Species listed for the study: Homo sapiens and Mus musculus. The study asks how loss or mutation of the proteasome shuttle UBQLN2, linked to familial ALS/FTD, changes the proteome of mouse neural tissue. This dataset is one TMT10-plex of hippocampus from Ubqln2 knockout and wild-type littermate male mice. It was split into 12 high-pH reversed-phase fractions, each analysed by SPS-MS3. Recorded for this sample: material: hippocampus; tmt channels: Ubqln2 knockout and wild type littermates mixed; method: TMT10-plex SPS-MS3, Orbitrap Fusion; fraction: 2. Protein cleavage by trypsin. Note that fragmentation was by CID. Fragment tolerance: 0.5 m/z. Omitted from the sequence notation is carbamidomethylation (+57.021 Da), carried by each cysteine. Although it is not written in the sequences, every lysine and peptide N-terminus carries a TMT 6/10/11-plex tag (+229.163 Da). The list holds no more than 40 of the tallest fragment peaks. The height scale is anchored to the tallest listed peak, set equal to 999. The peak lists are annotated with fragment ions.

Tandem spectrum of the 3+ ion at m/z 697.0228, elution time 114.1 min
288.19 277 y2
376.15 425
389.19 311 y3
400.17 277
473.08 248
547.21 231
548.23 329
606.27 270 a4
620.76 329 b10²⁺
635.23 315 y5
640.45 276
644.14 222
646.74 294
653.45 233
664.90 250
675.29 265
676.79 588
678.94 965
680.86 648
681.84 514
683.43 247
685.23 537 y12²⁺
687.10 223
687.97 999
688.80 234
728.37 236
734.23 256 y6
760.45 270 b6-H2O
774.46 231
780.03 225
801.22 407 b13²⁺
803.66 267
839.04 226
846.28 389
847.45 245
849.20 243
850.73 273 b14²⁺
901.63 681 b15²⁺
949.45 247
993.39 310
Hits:
- SGM[Oxidation]ISGLDFSDVM[Oxidation]VTIR [good]
Modified residues: oxidation on M3 and oxidation on M13 | Elemental formula: C86[13C]4H150N21[15N]O30S2 | Monoisotopic mass: 2088.0434 Da | Source protein: Electrogenic aspartate/glutamate antiporter SLC25A12, mitochondrial (Slc25a12, Q8BH59) | Residues: 174-190 | Protein's organism: Mus musculus | Residues the ladder does not order: S1-S5, G6-S10, I16-R17